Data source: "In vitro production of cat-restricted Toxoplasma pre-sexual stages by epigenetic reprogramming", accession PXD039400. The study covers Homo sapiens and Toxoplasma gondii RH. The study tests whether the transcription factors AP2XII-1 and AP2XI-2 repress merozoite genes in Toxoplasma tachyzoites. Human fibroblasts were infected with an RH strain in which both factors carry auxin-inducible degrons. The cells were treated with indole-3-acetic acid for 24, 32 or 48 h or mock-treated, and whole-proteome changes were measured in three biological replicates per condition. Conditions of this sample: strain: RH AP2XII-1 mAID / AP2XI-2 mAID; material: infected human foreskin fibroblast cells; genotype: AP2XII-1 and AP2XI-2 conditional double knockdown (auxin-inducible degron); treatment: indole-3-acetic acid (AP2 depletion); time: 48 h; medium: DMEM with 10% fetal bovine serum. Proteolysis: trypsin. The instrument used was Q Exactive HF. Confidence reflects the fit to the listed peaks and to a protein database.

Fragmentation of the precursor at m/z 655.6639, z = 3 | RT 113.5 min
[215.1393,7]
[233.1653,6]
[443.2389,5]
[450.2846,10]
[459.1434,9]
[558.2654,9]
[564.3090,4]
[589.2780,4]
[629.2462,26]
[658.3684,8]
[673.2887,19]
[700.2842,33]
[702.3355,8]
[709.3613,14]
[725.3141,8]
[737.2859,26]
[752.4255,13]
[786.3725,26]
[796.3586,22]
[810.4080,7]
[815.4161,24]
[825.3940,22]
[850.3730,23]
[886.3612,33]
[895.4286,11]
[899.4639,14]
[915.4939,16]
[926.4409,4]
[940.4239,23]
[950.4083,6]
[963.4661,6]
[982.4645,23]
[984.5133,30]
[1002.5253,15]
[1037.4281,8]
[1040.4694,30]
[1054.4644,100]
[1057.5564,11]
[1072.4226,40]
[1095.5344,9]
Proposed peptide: KSPITPGAYSILDDAM[Oxidation]NR - highly likely
Modifications: oxidation on M16 | Elemental formula: C84H137N23O29S | Protein: Uncharacterized protein (BN1205_103255, A0A0F7USK3) | Position in protein: 43-60 | Observed mass: 1963.970 Da | Order taken from the database: K1-A8, D13-R18
Interpreted peaks:
y4-CH4SO 443.2389
y5-CH4SO 558.2654
y6-CH4SO 673.2887
y6 737.2859
b8 752.4255
y7-CH4SO 786.3725
y7 850.3730
y8-CH4SO 899.4639
b9 915.4939
y8 963.4661
b10-H2O 984.5133
b10 1002.5253